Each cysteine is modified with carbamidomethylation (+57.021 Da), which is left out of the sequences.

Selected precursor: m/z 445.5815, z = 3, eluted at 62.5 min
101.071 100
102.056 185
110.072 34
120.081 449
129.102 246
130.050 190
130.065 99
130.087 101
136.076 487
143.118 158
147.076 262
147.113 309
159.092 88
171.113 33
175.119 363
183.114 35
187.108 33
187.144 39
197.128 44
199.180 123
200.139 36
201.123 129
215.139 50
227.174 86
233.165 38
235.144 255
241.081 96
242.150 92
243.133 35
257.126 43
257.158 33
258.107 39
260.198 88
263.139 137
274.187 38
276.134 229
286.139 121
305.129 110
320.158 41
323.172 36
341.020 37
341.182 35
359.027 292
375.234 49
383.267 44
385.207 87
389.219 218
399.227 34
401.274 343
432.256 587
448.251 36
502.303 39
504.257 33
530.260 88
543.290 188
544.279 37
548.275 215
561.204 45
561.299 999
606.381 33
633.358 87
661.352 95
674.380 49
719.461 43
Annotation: E immonium (102.06), Y immonium (136.08), GL-CO internal (143.12), GL internal (171.11), y1 (175.12), TV-H2O internal (183.11), LI-CO internal (199.18), TV internal (201.12), IE-CO internal (215.14), LI internal (227.17), a2 (235.14), IE internal (243.13), y2-NH3 (257.16), b2 (263.14), y2 (274.19), GLD internal (286.14), b3 (320.16), y3 (375.23), VGLD internal (385.21), GLDL internal (399.23), y4 (432.26), b5-H2O (530.26), y5-H2O (543.29), b5 (548.28), y5 (561.30), a6 (633.36), b6 (661.35), y6 (674.38)
Proposed peptide: YVGLDLIEGTVR
Confidence: confident, 99%
Competing matches: none
Molecular formula: C60H99N15O19; Monoisotopic mass: 1333.7242 Da; Intensity explained: 54%; Stretches of unproven order: Y1-V2, L4-D5

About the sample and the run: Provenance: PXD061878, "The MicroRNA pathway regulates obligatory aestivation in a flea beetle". This sample is of Psylliodes chrysocephalus origin. Conditions of this sample: material: whole body, adult females (pool of 4). Protein digestion was performed with trypsin. The measurements used Q Exactive as the mass spectrometer and HCD for fragmentation.